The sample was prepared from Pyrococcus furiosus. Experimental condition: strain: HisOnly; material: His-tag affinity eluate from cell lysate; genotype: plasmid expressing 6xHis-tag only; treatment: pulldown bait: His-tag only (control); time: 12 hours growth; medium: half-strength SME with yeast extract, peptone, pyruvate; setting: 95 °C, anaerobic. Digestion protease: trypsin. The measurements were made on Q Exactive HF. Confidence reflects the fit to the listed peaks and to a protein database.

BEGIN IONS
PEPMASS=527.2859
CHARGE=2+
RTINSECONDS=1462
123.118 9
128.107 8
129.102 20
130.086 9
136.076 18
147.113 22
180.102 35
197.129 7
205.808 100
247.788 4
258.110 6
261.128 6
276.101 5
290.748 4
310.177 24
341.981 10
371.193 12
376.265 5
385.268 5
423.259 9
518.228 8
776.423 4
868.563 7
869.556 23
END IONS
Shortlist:
#1 IM(+15.99)QEIIYK (very strong, 99%)
Elemental formula: C48H80N10O14S
Monoisotopic mass: 1052.5576 Da
Precursor mass error: -0.4 ppm
Matched intensity: 39%
Backbone bonds with an ion: 5 of 7
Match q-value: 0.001
Measured neutral mass: 1052.557 Da
Peak assignments: 147.113: y1 +K; 310.177: y2 +Y; 423.259: y3 +I; 261.128: b2 +IM(+15.99); 518.228: b4 +QE; 129.102: y1-H2O; 130.086: y1-NH3; 776.423: y6-NH3; 197.129: b2-CH4SO; 371.193: int QEI; 136.076: Imm-Y